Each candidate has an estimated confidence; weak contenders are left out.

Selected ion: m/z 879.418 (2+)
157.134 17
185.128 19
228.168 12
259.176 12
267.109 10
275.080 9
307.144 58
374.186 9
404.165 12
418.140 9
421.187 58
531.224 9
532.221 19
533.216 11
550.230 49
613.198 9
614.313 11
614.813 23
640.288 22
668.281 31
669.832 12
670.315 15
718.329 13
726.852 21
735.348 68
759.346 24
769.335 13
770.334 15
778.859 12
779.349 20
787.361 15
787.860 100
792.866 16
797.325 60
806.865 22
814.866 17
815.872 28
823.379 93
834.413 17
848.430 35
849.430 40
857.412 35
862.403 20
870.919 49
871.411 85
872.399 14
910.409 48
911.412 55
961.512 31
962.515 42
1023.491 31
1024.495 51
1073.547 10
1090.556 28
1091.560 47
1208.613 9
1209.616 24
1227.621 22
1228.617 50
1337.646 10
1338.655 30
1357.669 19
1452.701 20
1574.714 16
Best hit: IAGC(+57.02)EHELLK(+57.02)ENC(+57.02)K - strong
Modifications: carbamidomethylation on C4, carbamidomethylation on K10 and carbamidomethylation on C13 | Calculated monoisotopic mass: 1756.8236 Da | Matched intensity: 46% | Measured neutral mass: 1756.821 Da | Order not shown by the fragments: I1-A2, G3-E5, C13-K14
What each peak is:
157.134 17 a2
185.128 19 b2
228.168 12 unassigned
259.176 12 unassigned
267.109 10 int EH
275.080 9 int NC(+57.02)
307.144 58 y2
374.186 9 unassigned
404.165 12 unassigned
418.140 9 int AGC(+57.02)E
421.187 58 y3
531.224 9 b5
532.221 19 y4-18
533.216 11 unassigned
550.230 49 y4
613.198 9 unassigned
614.313 11 y9^2
614.813 23 unassigned
640.288 22 a6
668.281 31 b6
669.832 12 y10-18^2
670.315 15 y10-17^2
718.329 13 unassigned
726.852 21 unassigned
735.348 68 y5
759.346 24 unassigned
769.335 13 a7
770.334 15 unassigned
778.859 12 unassigned
779.349 20 unassigned
787.361 15 y12^2
787.860 100 unassigned
792.866 16 unassigned
797.325 60 b7
806.865 22 unassigned
814.866 17 unassigned
815.872 28 unassigned
823.379 93 unassigned
834.413 17 unassigned
848.430 35 y6
849.430 40 unassigned
857.412 35 unassigned
862.403 20 unassigned
870.919 49 unassigned
871.411 85 unassigned
872.399 14 unassigned
910.409 48 b8
911.412 55 b8 isotope
961.512 31 y7
962.515 42 unassigned
1023.491 31 b9
1024.495 51 unassigned
1073.547 10 unassigned
1090.556 28 y8
1091.560 47 unassigned
1208.613 9 b10
1209.616 24 y9-18
1227.621 22 y9
1228.617 50 unassigned
1337.646 10 b11
1338.655 30 y10-18
1357.669 19 unassigned
1452.701 20 unassigned
1574.714 16 unassigned

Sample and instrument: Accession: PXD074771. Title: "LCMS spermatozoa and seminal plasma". Biological source: Equus caballus. Digested with trypsin. Peptides were fragmented with HCD and the spectra were recorded on Q Exactive HF.